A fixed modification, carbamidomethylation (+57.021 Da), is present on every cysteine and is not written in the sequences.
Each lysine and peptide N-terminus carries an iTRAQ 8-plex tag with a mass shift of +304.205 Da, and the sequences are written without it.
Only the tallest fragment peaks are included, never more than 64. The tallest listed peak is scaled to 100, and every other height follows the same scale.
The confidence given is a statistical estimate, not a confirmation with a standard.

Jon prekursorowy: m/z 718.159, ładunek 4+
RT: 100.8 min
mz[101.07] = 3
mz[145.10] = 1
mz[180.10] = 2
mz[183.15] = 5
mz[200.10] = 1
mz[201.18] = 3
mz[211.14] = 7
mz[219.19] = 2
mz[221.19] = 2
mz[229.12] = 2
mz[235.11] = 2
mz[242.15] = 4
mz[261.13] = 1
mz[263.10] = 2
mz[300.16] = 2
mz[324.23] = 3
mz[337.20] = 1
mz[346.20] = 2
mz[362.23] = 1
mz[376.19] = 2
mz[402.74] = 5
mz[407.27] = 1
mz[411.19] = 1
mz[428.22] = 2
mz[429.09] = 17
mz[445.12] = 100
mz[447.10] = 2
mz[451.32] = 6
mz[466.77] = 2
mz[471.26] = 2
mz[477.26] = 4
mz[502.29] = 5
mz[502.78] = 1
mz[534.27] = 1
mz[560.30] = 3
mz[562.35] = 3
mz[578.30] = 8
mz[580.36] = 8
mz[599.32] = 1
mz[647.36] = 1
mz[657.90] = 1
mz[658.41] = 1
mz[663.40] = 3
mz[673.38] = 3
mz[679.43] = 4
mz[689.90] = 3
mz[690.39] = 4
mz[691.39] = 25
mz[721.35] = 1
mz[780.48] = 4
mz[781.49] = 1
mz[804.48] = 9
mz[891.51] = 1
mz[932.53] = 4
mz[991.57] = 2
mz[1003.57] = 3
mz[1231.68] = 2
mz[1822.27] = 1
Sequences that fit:
#1 GDTLLQALDFLPLLM[Oxidation]QTVEK, confident, 99%
Calculated mass: 2868.6132 Da
Bond coverage: 13 of 19
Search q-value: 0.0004
Source protein: Stalled ribosome sensor GCN1 (Gcn1, F1LRI5)
Protein positions: 456-475
Order taken from the database: L8-D9, F10-L11, P12-Q16
Identified fragments: 451.32 -> y1, 580.36 -> y2, 679.43 -> y3, 780.48 -> y4, 689.90 -> y9 2+, 362.23 -> b1, 477.26 -> b2, 578.30 -> b3, 691.39 -> b4, 804.48 -> b5, 932.53 -> b6, 1003.57 -> b7, 1231.68 -> b9, 562.35 -> y2-H2O, 891.51 -> y5-NH3, 991.57 -> y6-CH4SO, 657.90 -> y9-CH4SO 2+, 560.30 -> b3-H2O, 673.38 -> b4-H2O, 663.40 -> a4, 300.16 -> internal-ALD, 324.23 -> internal-LPL, 376.19 -> internal-LDF, 428.22 -> internal-QALD, 471.26 -> internal-PLLM[Oxidation], 599.32 -> internal-PLLM[Oxidation]Q, 101.07 -> Imm-Q, 690.39 -> y9 2+ isotope, 781.49 -> y4 isotope

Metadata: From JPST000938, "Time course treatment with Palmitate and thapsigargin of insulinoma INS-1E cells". Taxonomy: Rattus rattus. For digestion, trypsin was used. Instrument: LTQ Orbitrap Velos (fragmentation by HCD).